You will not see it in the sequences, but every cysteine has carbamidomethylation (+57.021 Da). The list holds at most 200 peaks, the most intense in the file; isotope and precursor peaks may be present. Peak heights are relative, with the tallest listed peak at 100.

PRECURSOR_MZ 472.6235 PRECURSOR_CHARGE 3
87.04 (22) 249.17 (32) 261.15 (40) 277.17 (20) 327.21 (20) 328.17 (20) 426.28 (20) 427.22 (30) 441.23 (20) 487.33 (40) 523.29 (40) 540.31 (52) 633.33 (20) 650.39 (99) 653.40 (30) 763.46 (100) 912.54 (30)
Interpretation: VNVNLLIYLLNK 0.90
Molecular formula: C67H114N16O17
Calculated monoisotopic mass: 1414.8548 Da
Error: -4.3 ppm
Explained intensity: 66%
Bonds covered: 5 of 11
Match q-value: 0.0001
Protein match: Ras GTPase-activating-like protein IQGAP2 (IQGAP2, Q13576)
Species: Homo sapiens
Measured neutral mass: 1414.849 Da
Peak annotations: 427.22 (b4); 487.33 (y4); 523.29 (b5-NH3); 540.31 (b5); 650.39 (y5); 653.40 (b6); 763.46 (y6); 912.54 (b8-NH3)

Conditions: Derived from Homo sapiens. Sample conditions: strain: induced pluripotent stem cell line 606A1, passage 46; material: cell lysate. The enzyme used for digestion was trypsin. Instrument: TripleTOF 5600.